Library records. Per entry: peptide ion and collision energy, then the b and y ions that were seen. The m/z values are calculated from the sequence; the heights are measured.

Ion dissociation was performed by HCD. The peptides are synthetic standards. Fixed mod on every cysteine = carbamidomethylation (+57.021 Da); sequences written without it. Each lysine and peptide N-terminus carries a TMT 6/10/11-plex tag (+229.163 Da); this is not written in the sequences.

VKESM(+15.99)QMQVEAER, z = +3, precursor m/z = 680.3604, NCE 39
175.119 100 y1
304.162 8 y2
329.239 23 b1
343.752 15 b2^2
375.199 54 y3
408.273 46 b3^2
451.789 35 b4^2
504.241 19 y4
525.307 12 b5^2
589.336 19 b6^2
603.310 19 y5
654.856 12 b7^2
718.886 15 b8^2
731.368 19 y6
832.941 4 b10^2
862.409 15 y7
990.467 8 y8

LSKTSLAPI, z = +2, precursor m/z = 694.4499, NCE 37
229.155 86 y2
300.192 7 y3
343.254 11 b1
430.286 3 b2
444.800 7 b4^2
479.810 2 y7^2
488.316 56 b5^2
544.858 87 b6^2
580.376 100 b7^2
628.903 3 b8^2
787.544 2 b3
888.592 2 b4
958.613 2 y7
975.624 6 b5
1045.646 2 y8
1088.708 9 b6
1159.745 11 b7

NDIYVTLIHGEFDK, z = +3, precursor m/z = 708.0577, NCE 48
344.213 9 b1
376.276 37 y1
459.240 100 b2
481.251 3 y6^2
491.303 9 y2
572.324 68 b3
638.371 9 y3
735.387 63 b4
767.414 4 y4
824.435 15 y5
834.456 22 b5
935.504 12 b6
961.494 3 y6
1048.588 2 b7

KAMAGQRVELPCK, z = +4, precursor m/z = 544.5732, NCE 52
294.218 20 b1^2
317.183 10 y3^2
329.736 43 b2^2
376.276 87 y1
395.257 63 b3^2
401.246 13 b7^3
430.775 44 b4^2
459.286 40 b5^2
477.283 12 b9^3
523.315 48 b6^2
536.306 79 y2
587.428 16 b1
601.366 11 b7^2
633.359 100 y3
658.465 10 b2
715.421 19 b9^2
746.443 14 y4
789.506 10 b3
860.543 11 b4
875.486 6 y5
917.564 11 b5
1045.623 8 b6

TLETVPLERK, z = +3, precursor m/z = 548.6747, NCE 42
266.692 26 y2^2
331.218 46 b1
376.276 58 y1
436.282 32 y5^2
444.302 38 b2
485.816 8 y6^2
532.377 8 y2
536.340 22 y7^2
573.345 85 b3
600.861 16 y8^2
634.874 8 b9^2
657.403 30 y9^2
661.419 5 y3
674.392 100 b4
773.461 39 b5
871.556 41 y5
970.625 6 y6
983.597 3 b7
1071.672 9 y7
1112.640 3 b8
1200.715 7 y8

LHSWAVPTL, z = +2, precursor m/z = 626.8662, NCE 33
233.150 22 y2
330.202 100 y3
343.254 5 b1
377.216 22 b4^2
412.734 55 b5^2
429.271 4 y4
462.269 10 b6^2
480.313 9 b2
510.795 2 b7^2
561.319 2 b8^2
567.345 12 b3
753.424 12 b4
824.462 64 b5
923.530 69 b6

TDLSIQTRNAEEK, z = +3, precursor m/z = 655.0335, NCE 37
331.218 12 b1
376.276 30 y1
446.245 62 b2
488.275 4 y6^2
505.318 35 y2
538.799 5 y7^2
559.329 18 b3
572.830 21 b8^2
602.828 5 y8^2
629.851 7 b9^2
634.361 27 y3
646.361 54 b4
659.370 7 y9^2
665.370 5 b10^2
702.886 16 y10^2
705.398 24 y4
729.891 18 b11^2
759.445 100 b5
794.412 19 b12^2
816.941 25 y12^2
819.441 32 y5
887.504 24 b6
988.551 6 b7
1144.652 2 b8
1587.818 2 b12

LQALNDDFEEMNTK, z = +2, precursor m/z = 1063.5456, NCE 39
343.254 94 b1
376.276 93 y1
471.313 100 b2
477.323 40 y2
542.350 83 b3
591.366 40 y3
655.434 40 b4
722.407 32 y4
769.477 20 b5
851.449 22 y5
884.504 29 b6
980.492 15 y6
999.531 43 b7
1127.560 18 y7
1146.599 9 b8
1242.587 9 y8
1275.642 9 b9
1357.614 8 y9
1404.684 8 b10

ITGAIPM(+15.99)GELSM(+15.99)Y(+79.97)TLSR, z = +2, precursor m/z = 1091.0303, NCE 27
175.119 6 y1
262.151 3 y2
343.254 23 b1
375.235 2 y3
444.302 9 b2
476.283 2 y4
501.323 4 b3
572.361 23 b4
685.445 100 b5
719.312 2 y5
748.812 4 y12^2
866.348 1 y6
919.907 1 y16^2
929.533 3 b7
953.380 5 y7
1066.464 3 y8
1115.597 5 b9
1228.681 2 b10
1252.528 4 y10
1496.616 31 y12
1609.700 2 y13
1737.759 1 y15
1838.806 3 y16

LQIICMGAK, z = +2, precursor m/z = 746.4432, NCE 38
343.254 65 b1
376.276 41 y1
447.313 13 y2
471.313 100 b2
504.334 37 y3
584.397 47 b3
635.375 20 y4
697.481 25 b4
795.405 34 y5
857.512 14 b5
908.490 24 y6
988.552 6 b6
1021.574 10 y7
1045.574 6 b7
1116.611 4 b8
1149.632 9 y8